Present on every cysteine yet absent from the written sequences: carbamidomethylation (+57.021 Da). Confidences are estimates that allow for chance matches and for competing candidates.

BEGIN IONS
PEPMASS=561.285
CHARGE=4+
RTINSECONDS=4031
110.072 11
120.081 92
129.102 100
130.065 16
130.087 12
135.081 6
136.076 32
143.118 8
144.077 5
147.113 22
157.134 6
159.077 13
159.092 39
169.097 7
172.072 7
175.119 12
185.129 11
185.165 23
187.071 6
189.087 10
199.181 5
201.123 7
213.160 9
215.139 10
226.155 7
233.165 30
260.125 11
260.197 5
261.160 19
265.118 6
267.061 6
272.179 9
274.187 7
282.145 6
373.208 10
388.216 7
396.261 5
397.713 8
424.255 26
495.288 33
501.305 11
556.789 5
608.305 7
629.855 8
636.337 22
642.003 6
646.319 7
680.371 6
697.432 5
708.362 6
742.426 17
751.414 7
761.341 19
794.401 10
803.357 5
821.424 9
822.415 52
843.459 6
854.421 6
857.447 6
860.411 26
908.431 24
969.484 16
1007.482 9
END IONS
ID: NGEEVDDPKLKEHAFCILK
Posterior probability: 90%
Could also be: n/a
Share of listed intensity explained: 35%
Bond coverage: 8 of 18
Fragment annotation:
m/z 110.072: imm H
m/z 120.081: imm F
m/z 129.102: y1-18
m/z 130.087: y1-17
m/z 144.077: a2
m/z 147.113: y1
m/z 172.072: b2
m/z 260.197: y2
m/z 495.288: y12^3
m/z 556.789: parent-18^4
m/z 629.855: y10^2
m/z 680.371: y5
m/z 742.426: y12^2
m/z 751.414: y6
m/z 857.447: y14^2

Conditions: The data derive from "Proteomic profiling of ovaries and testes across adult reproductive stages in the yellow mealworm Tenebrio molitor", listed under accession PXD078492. The sample was taken from Tenebrio molitor. Protein cleavage by trypsin. Acquisition details: instrument Q Exactive HF, fragmentation HCD.